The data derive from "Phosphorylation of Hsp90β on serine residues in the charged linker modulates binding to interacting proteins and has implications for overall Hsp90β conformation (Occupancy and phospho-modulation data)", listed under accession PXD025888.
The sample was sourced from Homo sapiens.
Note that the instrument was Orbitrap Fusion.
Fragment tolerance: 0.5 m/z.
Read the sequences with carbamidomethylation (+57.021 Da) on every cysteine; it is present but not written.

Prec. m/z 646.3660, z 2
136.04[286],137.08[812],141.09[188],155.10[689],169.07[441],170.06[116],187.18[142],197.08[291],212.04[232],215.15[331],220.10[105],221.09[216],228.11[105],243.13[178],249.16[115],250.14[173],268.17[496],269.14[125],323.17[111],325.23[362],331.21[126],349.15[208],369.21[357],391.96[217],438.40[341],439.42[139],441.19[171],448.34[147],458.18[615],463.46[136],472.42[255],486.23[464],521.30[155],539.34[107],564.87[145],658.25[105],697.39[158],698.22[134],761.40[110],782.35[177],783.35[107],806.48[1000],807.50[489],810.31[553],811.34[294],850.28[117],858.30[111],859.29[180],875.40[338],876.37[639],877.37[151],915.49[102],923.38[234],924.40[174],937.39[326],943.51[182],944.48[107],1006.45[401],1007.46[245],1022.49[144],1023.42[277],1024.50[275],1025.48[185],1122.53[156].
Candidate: YGQHPNIITLK(+8)
Confidence in the match: confident
Formula: C53[13C]6H94N14[15N]2O16
Theoretical neutral mass: 1290.7176 Da
Precursor error: -0.1 ppm
Share of listed intensity explained: 49%
Observed mass: 1290.717 Da
Ion assignments: 137.08: y1-H2O | 155.10: y1 | 221.09: b2 | 250.14: y2-H2O | 268.17: y2 | 349.15: b3 | 369.21: y3 | 458.18: a4 | 472.42: y8++ | 486.23: b4 | 564.87: y10++ | 697.39: b6 | 782.35: a7 | 806.48: y7 | 807.50: y7 isotope | 810.31: b7 | 811.34: b7 isotope | 923.38: b8 | 924.40: b8 isotope | 943.51: y8 | 944.48: y8 isotope | 1006.45: b9-H2O